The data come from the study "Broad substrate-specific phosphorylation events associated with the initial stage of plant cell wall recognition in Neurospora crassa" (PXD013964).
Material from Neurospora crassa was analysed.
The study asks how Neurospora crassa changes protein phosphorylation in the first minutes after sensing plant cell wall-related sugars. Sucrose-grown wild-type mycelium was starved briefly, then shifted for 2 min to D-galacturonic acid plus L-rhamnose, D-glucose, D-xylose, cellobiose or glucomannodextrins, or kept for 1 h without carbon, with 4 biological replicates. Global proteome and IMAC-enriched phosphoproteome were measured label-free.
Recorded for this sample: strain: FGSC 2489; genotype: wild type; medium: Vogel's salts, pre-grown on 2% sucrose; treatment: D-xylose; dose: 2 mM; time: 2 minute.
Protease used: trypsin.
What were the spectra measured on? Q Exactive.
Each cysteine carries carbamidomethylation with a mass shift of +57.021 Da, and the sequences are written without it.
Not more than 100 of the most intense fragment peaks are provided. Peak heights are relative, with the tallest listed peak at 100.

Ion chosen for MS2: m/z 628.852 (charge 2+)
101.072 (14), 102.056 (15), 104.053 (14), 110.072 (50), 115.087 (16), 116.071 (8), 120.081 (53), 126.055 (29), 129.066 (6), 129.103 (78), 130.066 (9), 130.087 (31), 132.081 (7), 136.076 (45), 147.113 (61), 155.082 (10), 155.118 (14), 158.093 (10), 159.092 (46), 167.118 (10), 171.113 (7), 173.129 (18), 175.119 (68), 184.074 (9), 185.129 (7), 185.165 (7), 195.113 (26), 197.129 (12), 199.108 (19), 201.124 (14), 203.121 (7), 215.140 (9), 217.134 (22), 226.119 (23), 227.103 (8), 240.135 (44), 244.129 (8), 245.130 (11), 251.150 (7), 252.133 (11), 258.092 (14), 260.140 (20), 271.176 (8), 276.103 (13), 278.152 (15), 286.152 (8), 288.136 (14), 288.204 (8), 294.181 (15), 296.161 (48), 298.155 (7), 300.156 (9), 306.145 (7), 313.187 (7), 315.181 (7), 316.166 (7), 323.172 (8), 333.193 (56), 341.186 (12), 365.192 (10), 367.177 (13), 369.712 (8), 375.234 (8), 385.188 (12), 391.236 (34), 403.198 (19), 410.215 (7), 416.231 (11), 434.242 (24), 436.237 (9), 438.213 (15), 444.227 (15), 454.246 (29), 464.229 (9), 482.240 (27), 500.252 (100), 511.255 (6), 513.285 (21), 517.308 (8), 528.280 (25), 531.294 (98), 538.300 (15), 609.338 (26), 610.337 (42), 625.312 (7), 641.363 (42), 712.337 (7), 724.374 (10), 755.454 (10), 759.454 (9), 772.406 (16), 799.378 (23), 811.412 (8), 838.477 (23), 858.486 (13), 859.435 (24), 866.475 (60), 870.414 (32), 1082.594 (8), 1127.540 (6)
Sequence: ERLEIPQPFK
Est. probability: 95%
Modifications: none; Formula: C58H93N15O16; Intensity explained: 23%; Protein: 2-oxoglutarate dehydrogenase, mitochondrial (tca-7, Q7SC30); Order not fixed by the main ion series: E1-R2, L3-E4
Annotated peaks: 101.072 -> Imm-Q | 102.056 -> a1 | 120.081 -> Imm-F | 129.103 -> y1-H2O | 130.087 -> y1-NH3 | 147.113 -> y1 | 286.152 -> b2 | 294.181 -> y2 | 369.712 -> b6++ | 391.236 -> y3 | 511.255 -> b4-NH3 | 528.280 -> b4 | 641.363 -> b5 | 838.477 -> a7 | 866.475 -> b7